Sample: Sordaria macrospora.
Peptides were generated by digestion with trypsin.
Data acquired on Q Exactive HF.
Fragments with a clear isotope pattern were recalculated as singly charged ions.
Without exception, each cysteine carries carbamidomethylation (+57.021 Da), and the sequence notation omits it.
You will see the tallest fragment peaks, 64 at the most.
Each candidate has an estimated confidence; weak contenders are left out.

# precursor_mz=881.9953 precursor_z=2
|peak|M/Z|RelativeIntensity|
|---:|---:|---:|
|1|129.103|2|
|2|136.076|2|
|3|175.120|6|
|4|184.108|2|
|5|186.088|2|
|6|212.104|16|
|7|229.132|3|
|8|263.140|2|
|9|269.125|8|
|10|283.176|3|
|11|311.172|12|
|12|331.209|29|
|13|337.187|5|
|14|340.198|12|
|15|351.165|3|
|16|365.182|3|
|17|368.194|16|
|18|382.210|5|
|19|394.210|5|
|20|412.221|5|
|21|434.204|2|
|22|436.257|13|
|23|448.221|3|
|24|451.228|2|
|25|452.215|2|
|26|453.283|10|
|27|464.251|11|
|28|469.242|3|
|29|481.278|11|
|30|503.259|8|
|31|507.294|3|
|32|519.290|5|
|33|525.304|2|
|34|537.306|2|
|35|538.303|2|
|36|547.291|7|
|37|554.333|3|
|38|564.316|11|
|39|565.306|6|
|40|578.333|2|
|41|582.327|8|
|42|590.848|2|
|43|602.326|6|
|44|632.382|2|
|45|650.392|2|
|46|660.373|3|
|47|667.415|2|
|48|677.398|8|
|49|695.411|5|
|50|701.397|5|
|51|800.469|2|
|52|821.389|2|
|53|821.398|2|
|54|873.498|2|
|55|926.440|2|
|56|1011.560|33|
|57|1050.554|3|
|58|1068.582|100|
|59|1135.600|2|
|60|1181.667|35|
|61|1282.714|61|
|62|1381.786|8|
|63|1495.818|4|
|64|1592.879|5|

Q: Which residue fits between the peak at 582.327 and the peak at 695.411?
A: Observed 113.084, residue mass 113.084, matched to leucine or isoleucine (L/I).

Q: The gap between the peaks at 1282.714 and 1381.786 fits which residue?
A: For a gap of 99.072, the match is valine (V), with residue mass 99.068.

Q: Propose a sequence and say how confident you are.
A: IGPNVTIGPNVVVGDGVR (prob. 0.99)

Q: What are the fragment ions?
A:
| m/z | ion |
|---|---|
| 1068.58 | y11 |
| 1282.71 | y13 |
| 1181.67 | y12 |
| 1011.56 | y10 |
| 331.21 | y3 |
| 212.10 | internal-PN |
| 368.19 | internal-GPNV |
| 311.17 | internal-PNV |
| 481.28 | b5 |
| 564.32 | b6-H2O |
| 464.25 | b5-NH3 |
| 453.28 | a5 |
| 503.26 | y5 |
| 582.33 | b6 |
| 269.13 | internal-GPN |
| 1381.79 | y14 |
| 677.40 | b7-H2O |
| 175.12 | y1 |
| 602.33 | y6 |
| 382.21 | b4 |
| 701.40 | y7 |
| 695.41 | b7 |
| 1592.88 | y16 |
| 412.22 | internal-PNVT |
| 1495.82 | y15 |
| 365.18 | b4-NH3 |
| 554.33 | a6 |
| 667.42 | a7 |
| 184.11 | internal-PN-CO |
| 800.47 | y8 |
| 525.30 | internal-PNVTI |

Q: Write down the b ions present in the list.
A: b4, b5, b6 and b7.

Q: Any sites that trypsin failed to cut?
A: No site was missed.

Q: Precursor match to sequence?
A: The error is +1.3 ppm relative to the theoretical m/z of 881.9941.

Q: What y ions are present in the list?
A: y1, y3, y5, y6, y7, y8, y10, y11, y12, y13, y14, y15 and y16.